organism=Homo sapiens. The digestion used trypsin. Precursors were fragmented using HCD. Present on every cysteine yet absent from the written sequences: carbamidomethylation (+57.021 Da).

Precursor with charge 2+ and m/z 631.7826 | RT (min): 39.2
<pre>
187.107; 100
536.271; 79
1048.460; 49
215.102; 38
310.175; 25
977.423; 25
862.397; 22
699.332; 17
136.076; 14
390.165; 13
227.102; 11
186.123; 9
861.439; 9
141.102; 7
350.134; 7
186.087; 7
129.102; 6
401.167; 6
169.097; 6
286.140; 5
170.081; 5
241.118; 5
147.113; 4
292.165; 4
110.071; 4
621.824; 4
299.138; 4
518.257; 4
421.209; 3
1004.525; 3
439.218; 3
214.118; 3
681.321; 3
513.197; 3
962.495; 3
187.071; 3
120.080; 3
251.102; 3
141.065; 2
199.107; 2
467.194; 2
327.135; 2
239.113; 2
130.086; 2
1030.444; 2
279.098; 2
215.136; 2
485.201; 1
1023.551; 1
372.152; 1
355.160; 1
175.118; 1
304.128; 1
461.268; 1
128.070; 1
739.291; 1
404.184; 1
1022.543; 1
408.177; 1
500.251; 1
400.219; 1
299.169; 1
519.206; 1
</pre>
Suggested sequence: N(+0.98)VADYYPEYK
Confidence in the match: very strong
Modifications: deamidation on N1
Precursor mass error: +0.3 ppm
Bonds covered: 8 of 9
Protein match: V-type proton ATPase subunit d 1 (ATP6V0D1, P61421)
Order not fixed by the main ion series: N1-V2
Labelled peaks: 147.11 = y(1)+ | 310.18 = y(2)+ | 439.22 = y(3)+ | 536.27 = y(4)+ | 699.33 = y(5)+ | 862.40 = y(6)+ | 977.42 = y(7)+ | 1048.46 = y(8)+ | 215.10 = b(2)+ | 286.14 = b(3)+ | 401.17 = b(4)+ | 129.10 = y(1)-H2O+ | 130.09 = y(1)-NH3+ | 292.17 = y(2)-H2O+ | 421.21 = y(3)-H2O+ | 518.26 = y(4)-H2O+ | 681.32 = y(5)-H2O+ | 1030.44 = y(8)-H2O+ | 187.11 = a(2)+ | 187.07 = internal-AD | 199.11 = internal-PE-CO | 227.10 = internal-PE | 251.10 = internal-DY-CO | 279.10 = internal-DY | 299.14 = internal-YY-CO | 327.14 = internal-YY | 350.13 = internal-ADY | 372.15 = internal-YPE-H2O | 390.17 = internal-YPE | 513.20 = internal-ADYY | 136.08 = immonium Y